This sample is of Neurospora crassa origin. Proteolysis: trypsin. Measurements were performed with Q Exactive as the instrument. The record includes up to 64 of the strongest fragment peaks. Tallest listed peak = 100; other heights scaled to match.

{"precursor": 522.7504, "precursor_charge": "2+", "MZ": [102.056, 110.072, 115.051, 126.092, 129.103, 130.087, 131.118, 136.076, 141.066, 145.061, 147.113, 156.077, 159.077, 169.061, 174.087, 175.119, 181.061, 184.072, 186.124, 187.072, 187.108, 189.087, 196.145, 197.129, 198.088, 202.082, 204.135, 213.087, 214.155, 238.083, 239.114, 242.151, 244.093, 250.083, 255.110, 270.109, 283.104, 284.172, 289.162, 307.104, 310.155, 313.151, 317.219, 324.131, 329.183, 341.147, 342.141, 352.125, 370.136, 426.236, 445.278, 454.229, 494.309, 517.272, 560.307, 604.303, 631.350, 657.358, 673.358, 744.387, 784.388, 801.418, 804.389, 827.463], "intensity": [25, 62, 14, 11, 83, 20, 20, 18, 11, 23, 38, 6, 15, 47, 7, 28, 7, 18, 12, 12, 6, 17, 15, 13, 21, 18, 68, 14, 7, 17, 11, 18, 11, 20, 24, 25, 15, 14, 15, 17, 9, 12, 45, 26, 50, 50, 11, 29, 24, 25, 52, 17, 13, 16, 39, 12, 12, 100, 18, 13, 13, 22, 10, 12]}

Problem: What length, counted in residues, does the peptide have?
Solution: 12 residues long.

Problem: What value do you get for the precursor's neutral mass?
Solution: 1043.486 Da; that is (m/z − 1.00728) times 2.

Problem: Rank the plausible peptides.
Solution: EGGGSPDGALGK
How sure: high, 99%

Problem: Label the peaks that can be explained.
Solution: 147.113: y1, 204.135: y2, 317.219: y3, 445.278: y5, 560.307: y6, 657.358: y7, 329.183: y7 2+, 744.387: y8, 801.418: y9, 187.072: b2, 244.093: b3, 129.103: y1-H2O, 130.087: y1-NH3, 186.124: y2-H2O, 187.108: y2-NH3, 784.388: y9-NH3, 169.061: b2-H2O, 283.104: b4-H2O, 370.136: b5-H2O, 102.056: a1, 159.077: a2, 115.051: internal GG, 145.061: internal GS, 184.072: internal GGS-H2O, 202.082: internal GGS, 213.087: internal PD, 242.151: internal GAL, 270.109: internal PDG, 341.147: internal PDGA, 454.229: internal PDGAL

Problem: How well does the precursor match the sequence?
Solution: Calculation gives m/z 522.7515, hence an error of -2.0 ppm.

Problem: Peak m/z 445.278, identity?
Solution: The ion at m/z 445.278 is y5, corresponding to the last 5 residues (GALGK), charge 1+.

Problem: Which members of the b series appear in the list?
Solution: b2 and b3.